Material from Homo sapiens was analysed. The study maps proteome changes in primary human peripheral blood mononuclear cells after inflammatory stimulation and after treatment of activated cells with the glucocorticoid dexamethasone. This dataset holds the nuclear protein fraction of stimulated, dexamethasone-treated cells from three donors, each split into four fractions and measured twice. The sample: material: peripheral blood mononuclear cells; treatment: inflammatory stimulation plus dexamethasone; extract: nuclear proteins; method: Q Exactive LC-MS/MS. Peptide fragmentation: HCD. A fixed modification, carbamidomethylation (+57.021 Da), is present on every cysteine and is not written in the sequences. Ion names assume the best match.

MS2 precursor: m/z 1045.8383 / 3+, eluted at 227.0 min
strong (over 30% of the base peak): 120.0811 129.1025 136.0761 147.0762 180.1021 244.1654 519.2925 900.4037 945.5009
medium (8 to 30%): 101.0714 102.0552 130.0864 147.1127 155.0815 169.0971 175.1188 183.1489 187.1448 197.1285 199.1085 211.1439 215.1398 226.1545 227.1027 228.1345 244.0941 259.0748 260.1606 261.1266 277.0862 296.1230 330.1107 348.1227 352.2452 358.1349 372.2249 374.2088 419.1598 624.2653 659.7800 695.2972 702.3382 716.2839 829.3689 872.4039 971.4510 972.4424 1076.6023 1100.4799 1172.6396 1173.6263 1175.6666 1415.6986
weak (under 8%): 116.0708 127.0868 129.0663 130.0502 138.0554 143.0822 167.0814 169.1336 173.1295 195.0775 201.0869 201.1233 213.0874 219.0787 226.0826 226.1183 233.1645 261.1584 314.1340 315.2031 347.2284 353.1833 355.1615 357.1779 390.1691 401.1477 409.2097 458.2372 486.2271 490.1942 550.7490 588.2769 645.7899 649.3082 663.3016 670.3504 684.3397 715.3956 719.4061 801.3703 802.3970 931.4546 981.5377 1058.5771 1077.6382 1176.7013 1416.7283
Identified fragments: 147.1127: y1 +K, 244.1654: y2 +P, 315.2031: y3 +A, 372.2249: y4 +G, 519.2925: y5 +F, 719.4061: y7 +SI, 945.5009: y9 +PE, 1058.5771: y10 +L, 1172.6396: y11 +N, 1415.6986: y13 +NE, 716.2839: b6, 829.3689: b7 +L, 900.4037: b8 +A, 971.4510: b9 +A, 486.2271: b9(2+), 1100.4799: b10 +E, 550.7490: b10(2+), 624.2653: b11(2+) +M(ox), 659.7800: b12(2+) +A, 695.2972: b13(2+) +A, 129.1025: y1-18, 130.0864: y1-17, 226.1545: y2-18, 801.3703: a7, 226.1183: GAP internal, 296.1230: PES-18 internal, 314.1340: PES internal, 330.1107: AEM(ox)-18 internal, 348.1227: AEM(ox) internal, 357.1779: LNE internal, 358.1349: NEN internal, 419.1598: AAEM(ox) internal, 102.0552: imm E, 120.0811: imm F
Peptide call: GEDERELAAEM(ox)AAAFLNENLPESIFGAPK
Est. probability: 0.99
Modified residues: oxidation on M11; Bonds covered: 18 of 28; Source protein: Splicing factor 3B subunit 3 (SF3B3, Q15393); Protein positions: 828-856